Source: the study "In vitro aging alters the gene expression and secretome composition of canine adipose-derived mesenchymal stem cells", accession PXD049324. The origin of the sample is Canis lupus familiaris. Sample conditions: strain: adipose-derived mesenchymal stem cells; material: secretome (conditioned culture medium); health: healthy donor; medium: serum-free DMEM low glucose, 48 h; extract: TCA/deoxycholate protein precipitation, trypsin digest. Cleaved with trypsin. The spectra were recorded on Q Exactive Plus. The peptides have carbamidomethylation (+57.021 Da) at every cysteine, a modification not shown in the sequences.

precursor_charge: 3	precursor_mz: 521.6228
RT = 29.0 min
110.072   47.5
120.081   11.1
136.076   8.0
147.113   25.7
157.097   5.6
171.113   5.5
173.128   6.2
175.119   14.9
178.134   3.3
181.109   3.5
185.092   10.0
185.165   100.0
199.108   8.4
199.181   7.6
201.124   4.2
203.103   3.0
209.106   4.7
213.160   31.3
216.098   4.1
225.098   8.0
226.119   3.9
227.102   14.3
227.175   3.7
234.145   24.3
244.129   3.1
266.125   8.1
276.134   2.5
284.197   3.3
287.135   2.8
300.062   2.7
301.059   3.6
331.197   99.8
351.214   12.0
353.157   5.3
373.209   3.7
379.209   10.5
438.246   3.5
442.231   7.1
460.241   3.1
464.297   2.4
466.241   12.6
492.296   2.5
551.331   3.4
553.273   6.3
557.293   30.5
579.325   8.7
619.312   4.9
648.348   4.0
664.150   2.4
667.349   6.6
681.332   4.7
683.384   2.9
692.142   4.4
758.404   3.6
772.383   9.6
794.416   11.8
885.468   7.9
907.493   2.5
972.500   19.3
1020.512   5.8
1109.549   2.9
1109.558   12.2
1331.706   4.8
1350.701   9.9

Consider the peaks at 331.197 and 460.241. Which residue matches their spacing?
The gap is 129.044, which matches glutamate (E), residue mass 129.043.

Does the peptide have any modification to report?
No, none.

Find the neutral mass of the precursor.
Take the m/z, subtract 1.00728, multiply what remains by 3, and you get 1561.847 Da.

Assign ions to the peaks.
147.113 y1, 234.145 y2, 331.197 y3, 460.241 y4, 557.293 y5, 772.383 y7, 885.468 y8, 972.500 y9, 1109.558 y10, 619.312 y12^2, 1350.701 y13, 213.160 b2, 157.097 y3-H2O^2, 442.231 y4-H2O, 185.165 a2, 171.113 int(LG), 173.128 int(SL-CO), 185.092 int(PS), 199.108 int(PE-CO), 199.181 int(LL-CO), 201.124 int(SL), 216.098 int(SQ), 225.098 int(HS), 226.119 int(QP), 227.102 int(PE), 227.175 int(LL), 266.125 int(GAH), 284.197 int(LLG), 353.157 int(GAHS), 379.209 int(LGAH), 110.072 immonium H

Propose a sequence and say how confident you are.
  VLLGAHSLSQPEPSK - confident

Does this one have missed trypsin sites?
It has none.

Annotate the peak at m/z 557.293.
m/z 557.293 represents y5, namely the last 5 residues (PEPSK), charge 1+.

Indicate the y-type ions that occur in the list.
y1, y2, y3, y4, y5, y7, y8, y9, y10, y12 and y13.

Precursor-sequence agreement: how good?
The calculated m/z equals 521.6227; accordingly, the error equals +0.1 ppm.